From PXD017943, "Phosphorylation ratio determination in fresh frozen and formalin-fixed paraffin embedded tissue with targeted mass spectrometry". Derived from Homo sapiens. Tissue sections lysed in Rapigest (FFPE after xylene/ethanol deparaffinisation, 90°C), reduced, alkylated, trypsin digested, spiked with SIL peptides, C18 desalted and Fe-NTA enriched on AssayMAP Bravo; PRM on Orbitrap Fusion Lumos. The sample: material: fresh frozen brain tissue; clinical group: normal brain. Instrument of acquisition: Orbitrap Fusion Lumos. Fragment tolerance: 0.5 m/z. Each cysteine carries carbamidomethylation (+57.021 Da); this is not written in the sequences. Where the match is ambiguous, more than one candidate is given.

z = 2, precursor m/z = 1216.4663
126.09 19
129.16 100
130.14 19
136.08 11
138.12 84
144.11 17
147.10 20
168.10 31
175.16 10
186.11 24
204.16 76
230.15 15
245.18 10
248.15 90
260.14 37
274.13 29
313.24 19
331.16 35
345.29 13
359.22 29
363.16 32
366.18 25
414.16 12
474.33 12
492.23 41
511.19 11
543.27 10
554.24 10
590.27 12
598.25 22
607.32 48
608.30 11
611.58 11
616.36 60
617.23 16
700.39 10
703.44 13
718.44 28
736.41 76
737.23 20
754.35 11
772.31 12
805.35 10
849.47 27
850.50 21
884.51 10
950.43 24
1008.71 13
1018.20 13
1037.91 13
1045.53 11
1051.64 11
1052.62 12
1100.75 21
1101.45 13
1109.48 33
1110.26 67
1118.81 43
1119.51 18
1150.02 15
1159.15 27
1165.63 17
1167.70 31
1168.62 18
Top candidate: SDGVKESS[+79.9663]ES[+79.9663]TNTTIEDEDTK
Match confidence: tentative
Alternatives: SDGVKESS[+79.9663]EST[+79.9663]NTTIEDEDTK, doubtful
The doubt is over which residue is modified.
Neutral mass: 2430.918 Da
Fragment ions under the best match:
126.09 19 unassigned
129.16 100 y1-H2O
130.14 19 unassigned
136.08 11 unassigned
138.12 84 unassigned
144.11 17 unassigned
147.10 20 y1
168.10 31 unassigned
175.16 10 a2
186.11 24 unassigned
204.16 76 unassigned
230.15 15 y2-H2O
245.18 10 unassigned
248.15 90 y2
260.14 37 b3
274.13 29 unassigned
313.24 19 unassigned
331.16 35 unassigned
345.29 13 unassigned
359.22 29 b4
363.16 32 y3
366.18 25 unassigned
414.16 12 unassigned
474.33 12 unassigned
492.23 41 y4
511.19 11 unassigned
543.27 10 unassigned
554.24 10 unassigned
590.27 12 y5-NH3
598.25 22 b6-H2O
607.32 48 y5
608.30 11 y5+i
611.58 11 unassigned
616.36 60 b6
617.23 16 b6+i
700.39 10 unassigned
703.44 13 b7
718.44 28 unassigned
736.41 76 y6
737.23 20 y6+i
754.35 11 unassigned
772.31 12 b8-H3PO4
805.35 10 unassigned
849.47 27 y7
850.50 21 unassigned
884.51 10 unassigned
950.43 24 y8
1008.71 13 unassigned
1018.20 13 unassigned
1037.91 13 unassigned
1045.53 11 unassigned
1051.64 11 y9
1052.62 12 unassigned
1100.75 21 unassigned
1101.45 13 unassigned
1109.48 33 unassigned
1110.26 67 unassigned
1118.81 43 unassigned
1119.51 18 unassigned
1150.02 15 unassigned
1159.15 27 unassigned
1165.63 17 y10
1167.70 31 prec-H3PO4²⁺
1168.62 18 unassigned